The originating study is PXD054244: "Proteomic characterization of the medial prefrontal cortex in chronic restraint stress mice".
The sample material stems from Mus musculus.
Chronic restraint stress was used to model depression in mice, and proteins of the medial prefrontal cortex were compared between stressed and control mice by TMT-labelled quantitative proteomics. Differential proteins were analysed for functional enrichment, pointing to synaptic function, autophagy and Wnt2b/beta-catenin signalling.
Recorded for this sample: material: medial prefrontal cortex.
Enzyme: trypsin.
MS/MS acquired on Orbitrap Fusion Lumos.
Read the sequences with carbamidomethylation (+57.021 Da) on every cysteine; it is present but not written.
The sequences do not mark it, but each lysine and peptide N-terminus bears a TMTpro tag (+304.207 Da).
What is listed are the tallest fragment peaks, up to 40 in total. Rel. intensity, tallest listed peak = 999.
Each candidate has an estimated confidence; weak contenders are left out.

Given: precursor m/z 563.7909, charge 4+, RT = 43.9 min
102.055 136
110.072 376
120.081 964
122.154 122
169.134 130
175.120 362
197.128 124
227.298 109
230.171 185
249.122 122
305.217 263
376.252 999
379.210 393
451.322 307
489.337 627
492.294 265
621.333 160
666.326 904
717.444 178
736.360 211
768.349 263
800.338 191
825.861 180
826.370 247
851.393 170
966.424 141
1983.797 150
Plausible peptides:
  ALLDFERHDDDELGFR (confident)
Formula: C93[13C]7H151N25[15N]2O32
Monoisotopic mass: 2251.1194 Da
Mass error: +6.7 ppm
Explained intensity: 72%
Backbone bonds with an ion: 11 of 15
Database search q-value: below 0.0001
Source protein: Small G protein signaling modulator 3 (Sgsm3, Q8VCZ6)
Location: 487-502
Species: Mus musculus
Measured neutral mass: 2251.134 Da
Interpreted peaks: 102.055 imm E; 110.072 imm H; 120.081 imm F; 175.120 y1; 305.217 cleaved tag; 376.252 b1; 379.210 y3; 489.337 b2; 492.294 y4; 621.333 y5; 717.444 b4; 736.360 y6; 768.349 y12++; 825.861 y13++; 826.370 y13++ iso1; 851.393 y7; 966.424 y8